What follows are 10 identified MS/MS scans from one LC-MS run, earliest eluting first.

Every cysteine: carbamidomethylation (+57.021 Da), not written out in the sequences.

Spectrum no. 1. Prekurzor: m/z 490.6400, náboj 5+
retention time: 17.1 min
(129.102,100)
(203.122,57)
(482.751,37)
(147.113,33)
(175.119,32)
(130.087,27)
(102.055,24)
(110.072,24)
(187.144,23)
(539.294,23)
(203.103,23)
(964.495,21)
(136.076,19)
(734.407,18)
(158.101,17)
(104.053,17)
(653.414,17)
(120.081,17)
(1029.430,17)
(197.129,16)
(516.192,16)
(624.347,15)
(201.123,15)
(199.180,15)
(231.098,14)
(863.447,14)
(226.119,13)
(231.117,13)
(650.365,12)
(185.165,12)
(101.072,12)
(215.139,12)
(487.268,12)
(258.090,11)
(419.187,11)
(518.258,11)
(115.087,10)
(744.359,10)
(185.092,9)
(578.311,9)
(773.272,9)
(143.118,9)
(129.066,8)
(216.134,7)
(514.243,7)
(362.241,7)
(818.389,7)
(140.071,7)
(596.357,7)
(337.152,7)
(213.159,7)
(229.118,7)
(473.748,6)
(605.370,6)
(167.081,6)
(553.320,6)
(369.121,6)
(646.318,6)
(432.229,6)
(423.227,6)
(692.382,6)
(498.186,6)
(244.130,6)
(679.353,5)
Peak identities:
y1: 147.113
y3: 362.241
y5: 605.370
y6: 734.407
y7: 863.447
y7++: 432.229
y8: 964.495
y8++: 482.751
y9++: 539.294
b2: 231.117
b4: 487.268
b6: 744.359
y1-H2O: 129.102
y1-NH3: 130.087
y7-H2O++: 423.227
y8-H2O++: 473.748
a2: 203.122
internal KQPC: 514.243
internal PSESD: 516.192
imm(Q): 101.072
imm(E): 102.055
imm(M): 104.053
Best match: MVKQPCPSESDIITEEDKSKK - 0.90

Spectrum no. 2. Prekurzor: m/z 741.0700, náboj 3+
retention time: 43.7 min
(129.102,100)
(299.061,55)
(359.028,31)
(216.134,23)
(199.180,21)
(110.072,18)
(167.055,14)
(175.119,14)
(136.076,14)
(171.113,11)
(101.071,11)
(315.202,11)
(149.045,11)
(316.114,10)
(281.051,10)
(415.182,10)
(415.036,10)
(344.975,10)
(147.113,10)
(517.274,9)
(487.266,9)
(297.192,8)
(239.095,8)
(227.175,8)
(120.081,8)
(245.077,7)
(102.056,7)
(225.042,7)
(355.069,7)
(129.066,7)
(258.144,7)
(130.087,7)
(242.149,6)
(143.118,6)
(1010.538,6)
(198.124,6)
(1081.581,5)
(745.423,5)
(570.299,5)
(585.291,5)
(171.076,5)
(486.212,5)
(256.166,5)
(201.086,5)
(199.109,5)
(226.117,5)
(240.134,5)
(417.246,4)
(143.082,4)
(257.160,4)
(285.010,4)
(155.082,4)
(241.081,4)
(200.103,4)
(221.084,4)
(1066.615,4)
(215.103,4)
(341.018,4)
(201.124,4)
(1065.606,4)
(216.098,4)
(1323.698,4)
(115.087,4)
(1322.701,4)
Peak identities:
y1: 147.113
y4: 417.246
y7: 745.423
y9: 1010.538
y10: 1081.581
y12: 1322.701
b2: 216.134
b3: 315.202
y1-H2O: 129.102
y1-NH3: 130.087
y2-H2O: 257.160
y2-NH3: 258.144
b2-H2O: 198.124
b2-NH3: 199.109
b3-H2O: 297.192
imm(Q): 101.071
imm(E): 102.056
imm(H): 110.072
y12 13C: 1323.698
Best match: SKVDEAVAVLQAHQAKEAAQK - 0.90

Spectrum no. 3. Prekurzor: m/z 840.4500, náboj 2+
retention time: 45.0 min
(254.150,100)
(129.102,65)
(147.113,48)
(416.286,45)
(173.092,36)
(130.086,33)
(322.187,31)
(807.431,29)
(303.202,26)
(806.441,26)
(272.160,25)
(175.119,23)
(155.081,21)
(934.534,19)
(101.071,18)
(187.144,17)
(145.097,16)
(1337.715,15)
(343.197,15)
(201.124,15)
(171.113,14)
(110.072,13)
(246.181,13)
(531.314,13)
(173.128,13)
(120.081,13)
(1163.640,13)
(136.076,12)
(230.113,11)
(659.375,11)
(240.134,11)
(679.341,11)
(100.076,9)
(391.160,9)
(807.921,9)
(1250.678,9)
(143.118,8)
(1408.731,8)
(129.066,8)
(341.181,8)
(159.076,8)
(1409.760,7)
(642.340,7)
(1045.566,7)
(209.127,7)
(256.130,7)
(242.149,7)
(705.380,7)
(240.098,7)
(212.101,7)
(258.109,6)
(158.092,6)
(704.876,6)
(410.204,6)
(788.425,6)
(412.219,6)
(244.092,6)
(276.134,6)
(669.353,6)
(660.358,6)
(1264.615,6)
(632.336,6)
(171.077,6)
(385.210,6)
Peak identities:
y1: 147.113
y2: 246.181
y3: 303.202
y4: 416.286
y5: 531.314
y6: 659.375
y7: 806.441
y8: 934.534
y10: 1163.640
y11: 1250.678
y12: 1337.715
y12++: 669.353
y13: 1408.731
y13++: 704.876
b2: 173.092
b3: 272.160
b4: 343.197
b12: 1264.615
y1-H2O: 129.102
y1-NH3: 130.086
y6-NH3: 642.340
y7-H2O: 788.425
y9-NH3: 1045.566
b2-H2O: 155.081
b3-H2O: 254.150
b5-H2O: 412.219
a2: 145.097
internal VA-CO: 143.118
internal AS: 159.076
internal VA: 171.113
internal TV-CO: 173.128
internal TV: 201.124
internal TQ-H2O: 212.101
internal TQ: 230.113
internal QD: 244.092
internal FQ: 276.134
internal DLGV: 385.210
internal FQD: 391.160
imm(Q): 101.071
imm(F): 120.081
y13++ 13C: 705.380
Best match: ATVASSTQKFQDLGVK - 0.99

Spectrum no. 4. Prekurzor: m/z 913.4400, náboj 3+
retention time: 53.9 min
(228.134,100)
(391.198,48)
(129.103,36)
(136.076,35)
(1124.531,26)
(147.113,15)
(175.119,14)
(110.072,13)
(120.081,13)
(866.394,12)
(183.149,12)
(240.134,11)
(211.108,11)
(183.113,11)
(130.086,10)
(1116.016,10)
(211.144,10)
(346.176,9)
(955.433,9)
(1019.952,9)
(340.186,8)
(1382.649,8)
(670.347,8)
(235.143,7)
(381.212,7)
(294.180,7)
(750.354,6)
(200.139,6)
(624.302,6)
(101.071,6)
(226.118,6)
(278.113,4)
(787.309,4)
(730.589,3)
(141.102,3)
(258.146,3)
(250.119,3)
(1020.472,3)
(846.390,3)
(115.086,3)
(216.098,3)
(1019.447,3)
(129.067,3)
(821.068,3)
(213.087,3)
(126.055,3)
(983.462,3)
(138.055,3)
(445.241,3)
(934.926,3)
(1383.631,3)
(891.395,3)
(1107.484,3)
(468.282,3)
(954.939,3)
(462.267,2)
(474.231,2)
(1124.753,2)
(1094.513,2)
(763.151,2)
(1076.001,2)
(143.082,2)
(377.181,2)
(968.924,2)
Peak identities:
y1: 147.113
y2: 294.180
y3: 381.212
y5: 624.302
y8: 866.394
y16++: 954.939
y17++: 1019.447
y18++: 1076.001
y19++: 1124.531
b2: 228.134
b3: 391.198
y1-H2O: 129.103
y1-NH3: 130.086
y19-NH3++: 1116.016
b2-NH3: 211.108
a2: 200.139
internal PL-CO: 183.149
internal PL: 211.144
internal EK-H2O: 240.134
internal NY-CO: 250.119
internal EK: 258.146
internal NY: 278.113
internal PLE: 340.186
internal NYV: 377.181
internal PLEK: 468.282
internal NYVP: 474.231
imm(Q): 101.071
imm(F): 120.081
imm(Y): 136.076
y16++ 13C: 955.433
y17++ 13C: 1019.952
Best match: LNYVPLEKQEEERQDGGQNESFK isolated at M+1 - 0.90

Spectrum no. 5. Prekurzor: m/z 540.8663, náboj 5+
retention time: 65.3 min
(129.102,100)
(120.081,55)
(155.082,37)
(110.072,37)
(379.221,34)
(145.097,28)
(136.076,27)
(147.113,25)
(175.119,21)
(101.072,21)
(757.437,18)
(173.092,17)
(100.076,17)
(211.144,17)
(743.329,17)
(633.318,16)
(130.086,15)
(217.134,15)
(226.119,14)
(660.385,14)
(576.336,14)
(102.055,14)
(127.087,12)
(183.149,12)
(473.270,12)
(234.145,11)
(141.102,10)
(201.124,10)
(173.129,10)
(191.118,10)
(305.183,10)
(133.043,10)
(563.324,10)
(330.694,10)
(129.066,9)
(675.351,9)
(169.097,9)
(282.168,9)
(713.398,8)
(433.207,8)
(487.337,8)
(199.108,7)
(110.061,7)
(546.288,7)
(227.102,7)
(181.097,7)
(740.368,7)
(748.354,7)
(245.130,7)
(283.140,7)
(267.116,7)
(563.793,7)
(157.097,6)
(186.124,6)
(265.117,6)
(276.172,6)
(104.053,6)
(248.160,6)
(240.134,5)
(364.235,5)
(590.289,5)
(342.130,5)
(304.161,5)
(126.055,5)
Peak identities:
y1: 147.113
y2: 234.145
y3: 305.183
y6: 576.336
y7: 713.398
y14++: 740.368
b2: 173.092
y1-H2O: 129.102
y1-NH3: 130.086
b2-H2O: 155.082
b3-H2O: 226.119
a2: 145.097
internal PEN[Deamidated]: 342.130
imm(E): 102.055
imm(M): 104.053
imm(H): 110.072
imm(F): 120.081
imm(Y): 136.076
Best match: ATAPFKYESPEN[Deamidated]GKSTMFHATVASK - 0.90

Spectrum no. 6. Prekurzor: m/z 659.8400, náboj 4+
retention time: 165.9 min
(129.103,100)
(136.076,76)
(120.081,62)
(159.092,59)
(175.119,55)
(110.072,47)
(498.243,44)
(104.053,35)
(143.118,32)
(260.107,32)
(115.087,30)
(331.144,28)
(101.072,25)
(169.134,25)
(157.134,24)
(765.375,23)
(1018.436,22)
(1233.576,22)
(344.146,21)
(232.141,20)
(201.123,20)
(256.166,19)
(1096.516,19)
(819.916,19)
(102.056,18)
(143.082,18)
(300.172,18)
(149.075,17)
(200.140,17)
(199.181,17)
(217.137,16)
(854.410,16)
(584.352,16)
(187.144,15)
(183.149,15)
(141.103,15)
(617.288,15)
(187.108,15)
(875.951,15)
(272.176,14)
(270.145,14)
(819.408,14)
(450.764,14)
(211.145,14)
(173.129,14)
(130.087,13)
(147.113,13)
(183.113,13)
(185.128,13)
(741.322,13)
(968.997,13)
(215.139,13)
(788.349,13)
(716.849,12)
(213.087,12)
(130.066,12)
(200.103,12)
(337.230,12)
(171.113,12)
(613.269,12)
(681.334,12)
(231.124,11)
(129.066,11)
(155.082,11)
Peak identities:
y1: 175.119
y4: 498.243
y5: 613.269
y6: 741.322
y7: 854.410
y9: 1096.516
y10: 1233.576
y10++: 617.288
y11++: 681.334
y13++: 819.408
y14++: 875.951
y15++: 968.997
b2: 143.082
b3: 256.166
a2: 115.087
imm(Q): 101.072
imm(E): 102.056
imm(M): 104.053
imm(H): 110.072
imm(Y): 136.076
imm(W): 159.092
y13++ 13C: 819.916
Best match: AAIMQ[Deamidated]ALWLYIKHNQLQDGHER - 0.90; AAIMQALWLYIKHNQLQDGHER isolated at M+1 - 0.05

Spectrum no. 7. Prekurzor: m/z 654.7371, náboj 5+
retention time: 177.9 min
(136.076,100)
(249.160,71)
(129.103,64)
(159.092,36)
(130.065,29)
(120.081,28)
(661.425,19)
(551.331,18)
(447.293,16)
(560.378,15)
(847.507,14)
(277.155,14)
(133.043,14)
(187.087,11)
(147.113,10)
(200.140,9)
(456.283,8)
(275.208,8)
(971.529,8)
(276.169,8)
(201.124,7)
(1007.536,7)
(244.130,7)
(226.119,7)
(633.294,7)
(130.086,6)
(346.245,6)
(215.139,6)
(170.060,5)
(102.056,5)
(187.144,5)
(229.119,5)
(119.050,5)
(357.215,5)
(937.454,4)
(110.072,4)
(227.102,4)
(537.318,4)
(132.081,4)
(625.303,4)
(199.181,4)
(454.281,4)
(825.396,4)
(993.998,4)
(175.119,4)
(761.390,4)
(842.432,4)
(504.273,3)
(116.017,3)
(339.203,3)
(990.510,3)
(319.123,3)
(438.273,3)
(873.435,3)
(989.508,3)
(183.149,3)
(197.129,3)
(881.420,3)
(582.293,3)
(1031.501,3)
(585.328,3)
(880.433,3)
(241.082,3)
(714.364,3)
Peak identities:
y1: 147.113
y2: 275.208
y3: 346.245
y4: 447.293
y5: 560.378
y6: 661.425
y7: 847.507
y8: 1007.536
y8++: 504.273
b2: 277.155
b8: 990.510
y1-H2O: 129.103
y1-NH3: 130.086
y14-H2O++: 880.433
a2: 249.160
internal TL-CO: 187.144
internal TL-H2O: 197.129
internal AK: 200.140
internal LD-CO: 201.124
internal TL: 215.139
internal LD: 229.119
internal DK: 244.130
internal LDK: 357.215
internal LDKV: 456.283
imm(E): 102.056
imm(H): 110.072
imm(F): 120.081
imm(C(cam)): 133.043
imm(Y): 136.076
imm(W): 159.092
Best match: YILDKVEEGAFVKEHFDELCWTLTAKK - 0.90

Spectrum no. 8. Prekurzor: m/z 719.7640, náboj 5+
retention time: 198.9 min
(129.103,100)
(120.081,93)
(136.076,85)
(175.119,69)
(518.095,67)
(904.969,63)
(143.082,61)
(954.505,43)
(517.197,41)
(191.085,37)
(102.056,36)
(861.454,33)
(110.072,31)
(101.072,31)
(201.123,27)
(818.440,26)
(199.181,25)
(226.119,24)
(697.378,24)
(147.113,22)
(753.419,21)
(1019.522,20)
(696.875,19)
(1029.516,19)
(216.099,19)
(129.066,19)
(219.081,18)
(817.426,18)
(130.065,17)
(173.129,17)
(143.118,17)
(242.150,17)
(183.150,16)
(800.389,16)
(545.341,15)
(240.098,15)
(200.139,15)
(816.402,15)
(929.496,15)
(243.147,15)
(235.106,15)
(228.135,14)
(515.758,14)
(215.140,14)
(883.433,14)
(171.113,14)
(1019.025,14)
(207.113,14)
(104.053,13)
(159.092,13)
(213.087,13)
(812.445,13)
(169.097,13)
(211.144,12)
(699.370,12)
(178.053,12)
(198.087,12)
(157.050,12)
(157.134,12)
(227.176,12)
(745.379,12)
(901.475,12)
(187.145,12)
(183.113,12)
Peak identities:
y1: 175.119
y4: 545.341
y10++: 696.875
y11++: 753.419
y13++: 861.454
y14++: 904.969
y15++: 954.505
y16++: 1019.025
b2: 219.081
y3-NH3++: 200.139
a2: 191.085
imm(Q): 101.072
imm(E): 102.056
imm(M): 104.053
imm(Y): 136.076
imm(W): 159.092
y10++ 13C: 697.378
y16++ 13C: 1019.522
Best match: SMNKPLEQQVSTNTEVSSEIYQWVRDELKR - 0.90

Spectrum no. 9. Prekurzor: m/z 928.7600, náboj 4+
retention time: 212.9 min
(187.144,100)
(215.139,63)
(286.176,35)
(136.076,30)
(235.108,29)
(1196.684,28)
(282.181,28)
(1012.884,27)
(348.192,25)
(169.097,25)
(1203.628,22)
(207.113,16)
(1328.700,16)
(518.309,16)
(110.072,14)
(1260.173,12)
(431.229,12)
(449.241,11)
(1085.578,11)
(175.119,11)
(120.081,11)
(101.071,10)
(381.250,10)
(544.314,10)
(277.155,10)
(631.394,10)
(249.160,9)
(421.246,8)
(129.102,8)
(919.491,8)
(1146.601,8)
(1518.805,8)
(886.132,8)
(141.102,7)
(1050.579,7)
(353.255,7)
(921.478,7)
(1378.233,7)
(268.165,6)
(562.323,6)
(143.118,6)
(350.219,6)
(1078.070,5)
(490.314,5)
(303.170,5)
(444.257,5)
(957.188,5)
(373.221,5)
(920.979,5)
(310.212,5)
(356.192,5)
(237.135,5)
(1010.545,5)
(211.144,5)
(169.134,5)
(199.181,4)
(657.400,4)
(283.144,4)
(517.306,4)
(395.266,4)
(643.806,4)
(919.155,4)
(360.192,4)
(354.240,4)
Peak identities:
y1: 175.119
y3: 373.221
y4: 444.257
y11: 1196.684
y19++: 1078.070
y20++: 1146.601
y21++: 1203.628
y22++: 1260.173
y23++: 1328.700
y23+++: 886.132
y24++: 1378.233
y24+++: 919.155
y27++: 1518.805
y27+++: 1012.884
y28+++: 1050.579
b2: 215.139
b3: 286.176
b4: 449.241
b5: 562.323
y3-NH3: 356.192
b3-H2O: 268.165
b4-H2O: 431.229
b5-H2O: 544.314
b6-H2O: 657.400
b19-NH3++: 1085.578
a2: 187.144
a4: 421.246
internal PA-CO: 141.102
internal PA: 169.097
internal AY-CO: 207.113
internal LP: 211.144
internal AY: 235.108
internal VH: 237.135
internal YL-CO: 249.160
internal YL: 277.155
internal LPA: 282.181
internal LAY: 348.192
internal IVH: 350.219
internal PAIV: 381.250
internal LLPA: 395.266
internal PAIVH: 518.309
internal PAIVHI: 631.394
imm(Q): 101.071
imm(H): 110.072
imm(Y): 136.076
y24+++ 13C: 919.491
Best match: TLAYLLPAIVHINHQPYLERGDGPICLVLAPTR isolated at M+1 - 0.90

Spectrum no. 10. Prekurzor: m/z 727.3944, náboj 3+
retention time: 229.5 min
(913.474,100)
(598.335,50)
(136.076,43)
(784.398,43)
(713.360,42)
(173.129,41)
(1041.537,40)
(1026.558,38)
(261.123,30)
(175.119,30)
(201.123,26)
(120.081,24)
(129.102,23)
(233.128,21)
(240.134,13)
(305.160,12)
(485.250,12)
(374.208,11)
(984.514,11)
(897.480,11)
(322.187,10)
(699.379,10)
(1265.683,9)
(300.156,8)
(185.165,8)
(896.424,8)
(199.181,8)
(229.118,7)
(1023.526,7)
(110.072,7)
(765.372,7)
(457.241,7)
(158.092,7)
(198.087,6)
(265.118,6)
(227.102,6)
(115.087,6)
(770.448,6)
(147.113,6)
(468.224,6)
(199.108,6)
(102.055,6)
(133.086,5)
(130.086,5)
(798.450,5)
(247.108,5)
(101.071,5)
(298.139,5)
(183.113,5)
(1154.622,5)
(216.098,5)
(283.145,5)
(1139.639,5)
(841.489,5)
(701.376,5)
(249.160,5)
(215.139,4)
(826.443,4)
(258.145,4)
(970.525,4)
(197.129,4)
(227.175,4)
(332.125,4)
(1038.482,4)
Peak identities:
y1: 175.119
y2: 322.187
y3: 485.250
y4: 598.335
y5: 713.360
y6: 784.398
y7: 897.480
y8: 984.514
y9: 1041.537
y10: 1154.622
b2: 201.123
b6: 699.379
b7: 798.450
b8: 913.474
b8++: 457.241
b9: 1026.558
b10: 1139.639
y1-NH3: 158.092
y2-NH3: 305.160
y3-NH3: 468.224
y9-H2O: 1023.526
b2-H2O: 183.113
b12-H2O: 1265.683
a2: 173.129
a7: 770.448
internal LL-CO: 199.181
internal LL: 227.175
internal DL: 229.118
internal LGS-H2O: 240.134
internal LGS: 258.145
internal LAD: 300.156
imm(F): 120.081
imm(Y): 136.076
Best match: SLLRDNVDLLGSLADLYFR - 0.99

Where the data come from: Sample origin: Homo sapiens. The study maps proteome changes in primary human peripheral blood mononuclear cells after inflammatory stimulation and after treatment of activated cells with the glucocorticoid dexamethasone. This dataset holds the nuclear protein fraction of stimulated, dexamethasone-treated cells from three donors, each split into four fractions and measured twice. Experimental condition: material: peripheral blood mononuclear cells; treatment: inflammatory stimulation plus dexamethasone; extract: nuclear proteins; method: Q Exactive LC-MS/MS. Digestion protease: trypsin. Fragmentation by HCD.